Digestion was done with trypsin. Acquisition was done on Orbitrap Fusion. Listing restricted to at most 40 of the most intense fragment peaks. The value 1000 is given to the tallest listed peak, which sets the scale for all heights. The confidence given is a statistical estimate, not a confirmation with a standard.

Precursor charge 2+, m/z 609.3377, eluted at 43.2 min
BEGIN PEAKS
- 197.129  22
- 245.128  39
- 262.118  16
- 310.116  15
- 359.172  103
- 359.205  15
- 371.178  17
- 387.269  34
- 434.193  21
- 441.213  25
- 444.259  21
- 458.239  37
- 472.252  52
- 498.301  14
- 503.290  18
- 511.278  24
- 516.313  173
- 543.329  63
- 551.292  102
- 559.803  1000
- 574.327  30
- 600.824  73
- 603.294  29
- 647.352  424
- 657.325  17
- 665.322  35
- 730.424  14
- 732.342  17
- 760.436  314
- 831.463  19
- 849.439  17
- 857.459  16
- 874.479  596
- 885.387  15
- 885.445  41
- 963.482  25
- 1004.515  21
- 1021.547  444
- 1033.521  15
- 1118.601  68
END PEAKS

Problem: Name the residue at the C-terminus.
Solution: The residue is arginine (R).

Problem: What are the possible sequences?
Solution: {"VPFNLMELVR": "99%"}

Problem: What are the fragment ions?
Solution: b2 197.129 | int PF 245.128 | int FN 262.118 | int PFN 359.172 | y3 387.269 | b4-NH3 441.213 | b4 458.239 | int PFNL 472.252 | y4-H2O 498.301 | y8++ 511.278 | y4 516.313 | y9-NH3++ 551.292 | y9++ 559.803 | prec-NH3++ 600.824 | int PFNLM 603.294 | y5 647.352 | int PFNLME 732.342 | y6 760.436 | y7-NH3 857.459 | y7 874.479 | y8-NH3 1004.515 | y8 1021.547 | y9 1118.601